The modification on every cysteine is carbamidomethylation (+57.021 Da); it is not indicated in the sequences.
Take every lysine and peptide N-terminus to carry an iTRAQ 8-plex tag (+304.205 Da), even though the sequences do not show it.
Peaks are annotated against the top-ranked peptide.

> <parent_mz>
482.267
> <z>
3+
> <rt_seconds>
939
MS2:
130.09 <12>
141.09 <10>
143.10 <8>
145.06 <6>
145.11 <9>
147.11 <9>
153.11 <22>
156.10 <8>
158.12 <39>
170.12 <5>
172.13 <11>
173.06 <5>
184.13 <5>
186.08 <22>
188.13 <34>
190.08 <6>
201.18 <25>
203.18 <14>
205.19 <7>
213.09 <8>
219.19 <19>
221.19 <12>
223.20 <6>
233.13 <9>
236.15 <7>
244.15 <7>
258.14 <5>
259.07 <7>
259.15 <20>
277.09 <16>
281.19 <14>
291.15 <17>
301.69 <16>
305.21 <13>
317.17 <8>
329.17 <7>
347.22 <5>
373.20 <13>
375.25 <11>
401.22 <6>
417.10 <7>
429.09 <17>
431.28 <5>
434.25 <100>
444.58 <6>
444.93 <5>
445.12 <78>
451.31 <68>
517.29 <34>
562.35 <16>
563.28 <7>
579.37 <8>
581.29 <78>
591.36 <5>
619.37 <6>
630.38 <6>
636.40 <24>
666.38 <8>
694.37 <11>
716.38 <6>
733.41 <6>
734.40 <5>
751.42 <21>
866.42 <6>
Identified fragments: nothing assigned
Sequences that fit: no confident match
Precursor neutral mass: 1443.779 Da

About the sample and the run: The sample under study is from Rattus rattus. Sample conditions: material: INS-1E insulinoma cells; strain: INS-1E. Proteins were cut into peptides with trypsin. Run on LTQ Orbitrap Velos, fragmented with HCD.